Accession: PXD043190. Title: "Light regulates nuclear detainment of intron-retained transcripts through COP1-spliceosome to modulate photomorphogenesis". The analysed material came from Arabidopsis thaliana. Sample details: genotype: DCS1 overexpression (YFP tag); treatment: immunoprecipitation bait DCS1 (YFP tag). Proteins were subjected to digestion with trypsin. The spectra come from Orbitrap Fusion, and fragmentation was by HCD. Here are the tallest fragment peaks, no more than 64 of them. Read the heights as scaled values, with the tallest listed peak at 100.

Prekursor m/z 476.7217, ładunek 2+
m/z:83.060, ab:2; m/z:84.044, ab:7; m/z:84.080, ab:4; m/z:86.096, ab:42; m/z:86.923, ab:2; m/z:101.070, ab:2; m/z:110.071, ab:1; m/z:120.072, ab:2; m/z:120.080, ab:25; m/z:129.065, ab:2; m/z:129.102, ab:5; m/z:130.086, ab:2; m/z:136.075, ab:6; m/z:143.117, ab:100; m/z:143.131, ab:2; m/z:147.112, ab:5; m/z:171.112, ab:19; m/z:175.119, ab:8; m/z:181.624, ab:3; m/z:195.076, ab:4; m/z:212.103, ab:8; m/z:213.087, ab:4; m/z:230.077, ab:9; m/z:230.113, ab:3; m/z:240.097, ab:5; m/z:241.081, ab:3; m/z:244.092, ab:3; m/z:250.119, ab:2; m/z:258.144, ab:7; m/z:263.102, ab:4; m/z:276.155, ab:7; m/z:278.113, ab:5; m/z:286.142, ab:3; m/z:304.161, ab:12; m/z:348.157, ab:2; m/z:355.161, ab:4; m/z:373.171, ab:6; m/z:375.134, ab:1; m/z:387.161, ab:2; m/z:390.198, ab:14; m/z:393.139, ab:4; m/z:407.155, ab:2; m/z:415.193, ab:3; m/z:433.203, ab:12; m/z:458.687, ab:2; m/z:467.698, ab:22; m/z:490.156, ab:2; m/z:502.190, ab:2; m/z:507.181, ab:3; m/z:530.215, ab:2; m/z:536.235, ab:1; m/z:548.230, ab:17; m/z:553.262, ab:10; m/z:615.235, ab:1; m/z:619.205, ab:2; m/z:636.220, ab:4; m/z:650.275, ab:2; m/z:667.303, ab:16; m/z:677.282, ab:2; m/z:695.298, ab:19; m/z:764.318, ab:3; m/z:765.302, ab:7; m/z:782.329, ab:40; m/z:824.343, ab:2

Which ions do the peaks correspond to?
{"147.112": "y1 +K", "276.155": "y2 +E", "390.198": "y3 +N", "553.262": "y4 +Y", "667.303": "y5 +N", "782.329": "y6 +D", "171.112": "b2 +GL", "286.142": "b3 +D", "677.282": "b6 +NYN", "129.102": "y1-H2O", "130.086": "y1-NH3", "373.171": "y3-NH3", "536.235": "y4-NH3", "650.275": "y5-NH3", "764.318": "y6-H2O", "765.302": "y6-NH3", "143.117": "a2", "258.144": "a3", "230.077": "internal DN", "244.092": "internal NE", "250.119": "internal NY-CO", "278.113": "internal NY", "393.139": "internal DNY", "407.155": "internal YNE", "507.181": "internal DNYN", "84.044": "immonium E-H2O", "84.080": "immonium K-NH3", "86.096": "immonium L/I", "136.075": "immonium Y"}

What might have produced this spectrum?
1. GLDNYNEK | 99%

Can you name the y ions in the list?
y1, y2, y3, y4, y5 and y6.